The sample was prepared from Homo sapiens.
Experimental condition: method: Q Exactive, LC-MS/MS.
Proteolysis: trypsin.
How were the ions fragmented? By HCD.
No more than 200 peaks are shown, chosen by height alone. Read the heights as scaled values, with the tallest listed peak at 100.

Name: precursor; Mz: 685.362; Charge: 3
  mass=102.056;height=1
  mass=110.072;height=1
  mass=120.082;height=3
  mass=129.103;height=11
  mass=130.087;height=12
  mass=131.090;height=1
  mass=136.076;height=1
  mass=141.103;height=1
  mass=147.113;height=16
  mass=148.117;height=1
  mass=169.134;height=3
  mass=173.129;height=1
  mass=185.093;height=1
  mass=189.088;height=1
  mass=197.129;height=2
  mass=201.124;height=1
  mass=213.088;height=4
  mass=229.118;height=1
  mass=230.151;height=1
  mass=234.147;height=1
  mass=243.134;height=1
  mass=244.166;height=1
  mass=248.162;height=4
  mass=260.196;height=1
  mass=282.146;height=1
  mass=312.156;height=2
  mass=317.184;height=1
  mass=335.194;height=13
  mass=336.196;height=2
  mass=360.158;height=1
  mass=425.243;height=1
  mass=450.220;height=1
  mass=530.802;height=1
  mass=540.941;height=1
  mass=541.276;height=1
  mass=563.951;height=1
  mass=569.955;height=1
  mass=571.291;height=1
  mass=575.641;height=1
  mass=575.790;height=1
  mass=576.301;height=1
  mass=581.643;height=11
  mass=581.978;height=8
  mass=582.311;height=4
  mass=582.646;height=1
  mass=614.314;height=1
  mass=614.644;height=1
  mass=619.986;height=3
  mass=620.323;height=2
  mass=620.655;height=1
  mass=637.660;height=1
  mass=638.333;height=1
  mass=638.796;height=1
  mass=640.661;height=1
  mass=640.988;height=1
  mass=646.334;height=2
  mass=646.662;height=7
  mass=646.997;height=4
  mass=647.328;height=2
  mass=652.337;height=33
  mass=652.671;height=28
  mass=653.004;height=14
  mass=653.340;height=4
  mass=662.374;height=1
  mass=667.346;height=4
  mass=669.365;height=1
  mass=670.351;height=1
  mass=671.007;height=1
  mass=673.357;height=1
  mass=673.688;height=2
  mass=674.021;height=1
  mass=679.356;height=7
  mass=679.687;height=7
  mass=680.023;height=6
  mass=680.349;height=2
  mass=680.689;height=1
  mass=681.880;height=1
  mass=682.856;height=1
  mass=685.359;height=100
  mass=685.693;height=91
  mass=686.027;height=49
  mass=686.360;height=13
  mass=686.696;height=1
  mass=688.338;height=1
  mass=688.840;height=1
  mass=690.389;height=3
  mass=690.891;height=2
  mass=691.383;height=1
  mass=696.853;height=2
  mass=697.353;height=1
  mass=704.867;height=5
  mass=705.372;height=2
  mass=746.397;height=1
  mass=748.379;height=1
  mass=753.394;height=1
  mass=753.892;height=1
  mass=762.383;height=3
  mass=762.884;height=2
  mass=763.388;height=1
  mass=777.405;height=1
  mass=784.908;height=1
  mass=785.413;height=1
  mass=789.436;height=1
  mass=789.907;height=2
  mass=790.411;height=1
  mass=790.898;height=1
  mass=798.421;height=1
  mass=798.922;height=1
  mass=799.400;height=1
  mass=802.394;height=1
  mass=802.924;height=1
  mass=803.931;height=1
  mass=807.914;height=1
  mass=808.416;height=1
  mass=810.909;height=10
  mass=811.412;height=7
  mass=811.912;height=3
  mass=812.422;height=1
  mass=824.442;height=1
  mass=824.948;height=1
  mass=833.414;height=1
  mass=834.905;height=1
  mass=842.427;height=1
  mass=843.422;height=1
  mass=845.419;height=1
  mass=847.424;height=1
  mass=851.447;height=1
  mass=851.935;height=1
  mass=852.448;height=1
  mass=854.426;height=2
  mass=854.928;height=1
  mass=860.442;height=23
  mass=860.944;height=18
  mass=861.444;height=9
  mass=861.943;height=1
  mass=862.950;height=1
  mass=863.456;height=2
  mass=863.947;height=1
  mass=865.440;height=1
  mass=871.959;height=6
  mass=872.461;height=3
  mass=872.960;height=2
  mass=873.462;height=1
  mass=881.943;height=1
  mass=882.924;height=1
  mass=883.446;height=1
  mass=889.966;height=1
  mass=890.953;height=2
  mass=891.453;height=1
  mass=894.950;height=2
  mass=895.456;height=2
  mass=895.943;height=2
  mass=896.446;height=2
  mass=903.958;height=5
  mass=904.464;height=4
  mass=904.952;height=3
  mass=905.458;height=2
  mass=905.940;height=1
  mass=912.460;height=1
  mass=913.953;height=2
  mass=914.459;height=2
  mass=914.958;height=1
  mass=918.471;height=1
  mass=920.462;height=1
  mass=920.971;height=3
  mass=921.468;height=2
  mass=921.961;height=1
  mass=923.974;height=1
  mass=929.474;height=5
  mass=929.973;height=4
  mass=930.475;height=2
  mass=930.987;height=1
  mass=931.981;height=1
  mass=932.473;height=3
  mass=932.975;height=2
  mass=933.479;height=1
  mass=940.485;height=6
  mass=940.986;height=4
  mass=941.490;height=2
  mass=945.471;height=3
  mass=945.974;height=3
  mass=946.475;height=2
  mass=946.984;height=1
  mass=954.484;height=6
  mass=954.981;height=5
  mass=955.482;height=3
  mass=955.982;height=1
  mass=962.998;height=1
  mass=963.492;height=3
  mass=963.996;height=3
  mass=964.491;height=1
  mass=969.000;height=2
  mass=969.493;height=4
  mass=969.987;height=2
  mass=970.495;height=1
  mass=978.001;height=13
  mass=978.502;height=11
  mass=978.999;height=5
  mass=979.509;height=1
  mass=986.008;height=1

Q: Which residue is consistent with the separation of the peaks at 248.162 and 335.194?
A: With a residue mass of 87.032, serine (S) matches the gap of 87.032.

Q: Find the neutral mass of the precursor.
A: 2053.064 Da, which is the difference m/z − 1.00728 multiplied by 3.

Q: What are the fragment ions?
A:
ion	m/z
y_1 +K	147.113
y_2 +T	248.162
y_3 +S	335.194
y_4 +D	450.220
y_6 +VL	662.374
y_9^2 +RLE	530.802
y_11^2 +YR	690.389
y_13^2 +SE	798.421
y_14^2 +F	871.959
y_14^3	581.643
y_15^2 +D	929.474
y_15^3	619.986
y_16^2 +P	978.001
y_16^3	652.337
b_2 +VP	197.129
b_3 +D	312.156
b_9^2	575.790
b_11^2 +LE	696.853
b_13^2 +VL	802.924
b_14^2 +D	860.442
b_15^2 +S	903.958
b_16^2 +T	954.484
y_1-18	129.103
y_1-17	130.087
y_2-18	230.151
y_3-18	317.184
y_11-17^2	681.880
y_13-17^2	789.907
y_14-17^2	863.456
y_15-18^2	920.462
y_16-18^2	969.000
y_16-17^2	969.493
b_11-17^2	688.338
b_14-17^2	851.935
b_15-18^2	894.950
b_16-18^2	945.471
a_2	169.134
p-18^3	679.356
p^3	685.359
internal PD-28	185.093
internal ST	189.088
internal EV-28	201.124
internal PD	213.088
internal EV	229.118
internal LE	243.134
internal PDF	360.158
imm(E)	102.056
imm(F)	120.082
imm(Y)	136.076
y_1-17+i	131.090
y_1+i	148.117
y_3+i	336.196
y_14^3+i	581.978
y_14^3+2i	582.311
y_14^3+3i	582.646
y_15^3+i	620.323
y_15^3+2i	620.655
y_16^3+i	652.671
y_16^3+2i	653.004
y_16^3+3i	653.340
p-18^3+i	679.687
p-18^3+2i	680.023
p^3+i	685.693
p^3+2i	686.027
p^3+3i	686.360
b_11-17^2+i	688.840
y_11^2+i	690.891
b_11^2+i	697.353
y_13-17^2+i	790.411
y_13^2+i	798.922
b_14^2+i	860.944
b_14^2+2i	861.444
b_14^2+3i	861.943
y_14^2+i	872.461
y_14^2+2i	872.960
y_14^2+3i	873.462
b_15-18^2+i	895.456
b_15^2+i	904.464
y_15^2+i	929.973
y_15^2+2i	930.475
b_16-18^2+i	945.974
b_16-18^2+2i	946.475
b_16-18^2+3i	946.984
b_16^2+i	954.981
b_16^2+2i	955.482
b_16^2+3i	955.982
y_16-17^2+i	969.987
y_16-17^2+2i	970.495
y_16^2+i	978.502
y_16^2+2i	978.999

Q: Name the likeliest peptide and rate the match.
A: VPDFSEYRRLEVLDSTK
Match confidence: confident